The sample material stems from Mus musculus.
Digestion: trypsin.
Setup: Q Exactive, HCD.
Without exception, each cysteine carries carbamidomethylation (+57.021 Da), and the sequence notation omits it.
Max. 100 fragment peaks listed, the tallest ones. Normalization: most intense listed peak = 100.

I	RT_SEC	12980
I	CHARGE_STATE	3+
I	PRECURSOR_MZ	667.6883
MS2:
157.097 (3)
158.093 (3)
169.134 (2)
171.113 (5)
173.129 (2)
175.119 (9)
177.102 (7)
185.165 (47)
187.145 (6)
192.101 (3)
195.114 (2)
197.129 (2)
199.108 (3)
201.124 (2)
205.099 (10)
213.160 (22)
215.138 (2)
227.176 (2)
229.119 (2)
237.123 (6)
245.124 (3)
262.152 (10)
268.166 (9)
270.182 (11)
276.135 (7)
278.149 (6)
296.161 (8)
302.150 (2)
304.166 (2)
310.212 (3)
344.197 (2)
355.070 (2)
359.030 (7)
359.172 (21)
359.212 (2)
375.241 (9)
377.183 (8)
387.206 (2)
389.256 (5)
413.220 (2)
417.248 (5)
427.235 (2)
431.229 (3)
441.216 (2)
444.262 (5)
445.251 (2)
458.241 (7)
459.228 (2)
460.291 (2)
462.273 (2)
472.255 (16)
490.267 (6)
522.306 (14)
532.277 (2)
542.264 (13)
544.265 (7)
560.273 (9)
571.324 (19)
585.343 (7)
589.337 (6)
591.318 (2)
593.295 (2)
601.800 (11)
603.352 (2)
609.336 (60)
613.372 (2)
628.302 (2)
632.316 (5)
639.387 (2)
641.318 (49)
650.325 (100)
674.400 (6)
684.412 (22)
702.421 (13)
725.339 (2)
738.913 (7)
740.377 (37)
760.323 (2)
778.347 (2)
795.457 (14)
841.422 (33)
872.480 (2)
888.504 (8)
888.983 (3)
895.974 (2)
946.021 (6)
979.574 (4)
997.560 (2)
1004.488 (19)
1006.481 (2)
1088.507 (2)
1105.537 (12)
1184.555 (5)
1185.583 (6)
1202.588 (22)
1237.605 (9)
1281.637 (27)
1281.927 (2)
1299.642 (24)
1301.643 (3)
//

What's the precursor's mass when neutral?
Taking the proton mass 1.00728 off the m/z and then multiplying by 3 gives 2000.043 Da.

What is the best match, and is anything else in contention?
LVGFATIPPTYTMSFLSR - confident

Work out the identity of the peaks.
650.325 y11++, 609.336 y5, 641.318 y11-H2O++, 185.165 a2, 740.377 y6, 841.422 y7, 1281.637 y11-H2O, 1299.642 y11, 213.160 b2, 1202.588 y10, 684.412 b7-H2O, 1004.488 y8, 571.324 b6-H2O, 522.306 y4, 702.421 b7, 1105.537 y9, 270.182 b3, 601.800 y10++, 205.099 internal-GF, 262.152 y2, 560.273 internal-PPTYT, 175.119 y1, 377.183 internal-GFAT, 296.161 internal-PPT, 544.265 y9-H2O++, 276.135 internal-GFA, 177.102 internal-GF-CO, 589.337 b6, 278.149 internal-PPT-H2O, 187.145 internal-TI-CO, 417.248 b4, 389.256 a4, 171.113 internal-PT-CO, 157.097 internal-VG, 199.108 internal-PT, 158.093 y1-NH3, 245.124 y2-NH3, 459.228 internal-PPTY, 304.166 internal-VGF, 195.114 internal-PP, 197.129 internal-TI-H2O, 215.138 internal-TI, 201.124 internal-LS, 173.129 internal-LS-CO, 1088.507 y9-NH3

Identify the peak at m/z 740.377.
The ion observed at m/z 740.377 is y6. It represents the last 6 residues (MSFLSR), charge 1+.

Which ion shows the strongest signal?
The peak at m/z 650.325 is the ion y11++, which here means the last 11 residues (PPTYTMSFLSR), charge 2+.

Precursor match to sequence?
The theoretical value, m/z 667.6886, yields a relative error of -0.5 ppm.